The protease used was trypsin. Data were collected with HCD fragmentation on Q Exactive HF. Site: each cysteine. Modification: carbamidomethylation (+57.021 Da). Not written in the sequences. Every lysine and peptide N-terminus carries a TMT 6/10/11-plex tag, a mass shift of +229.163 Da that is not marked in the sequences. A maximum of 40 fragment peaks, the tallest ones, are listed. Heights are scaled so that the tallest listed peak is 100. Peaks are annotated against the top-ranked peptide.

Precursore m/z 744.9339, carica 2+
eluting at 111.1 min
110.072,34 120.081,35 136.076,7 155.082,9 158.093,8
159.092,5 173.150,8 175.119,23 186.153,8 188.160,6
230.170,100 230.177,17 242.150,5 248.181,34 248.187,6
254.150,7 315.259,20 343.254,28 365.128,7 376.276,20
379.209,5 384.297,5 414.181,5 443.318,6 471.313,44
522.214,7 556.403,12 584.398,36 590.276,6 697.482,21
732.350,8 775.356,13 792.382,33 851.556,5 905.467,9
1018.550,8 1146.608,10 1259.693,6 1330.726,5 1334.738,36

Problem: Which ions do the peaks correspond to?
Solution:
- cleaved tag, 230.170
- b2, 471.313
- b3, 584.398
- Imm-F, 120.081
- y7, 792.382
- b1, 343.254
- y1, 175.119
- b4, 697.482
- a1, 315.259
- y7-NH3, 775.356
- a3, 556.403
- y10, 1146.608
- y8, 905.467
- int PG, 155.082
- y9, 1018.550
- y1-NH3, 158.093
- y4-NH3, 522.214
- int CGF, 365.128
- int PGV, 254.150
- a2, 443.318
- int QL, 242.150
- int PGVC, 414.181
- y3, 379.209
- b6, 851.556

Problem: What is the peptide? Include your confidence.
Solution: LQLIPGVCGFR (confident)

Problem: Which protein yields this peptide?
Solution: Kynureninase (KYNU, Q16719), residues 320 to 330.

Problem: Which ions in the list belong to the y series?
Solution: y1, y3, y7, y8, y9 and y10.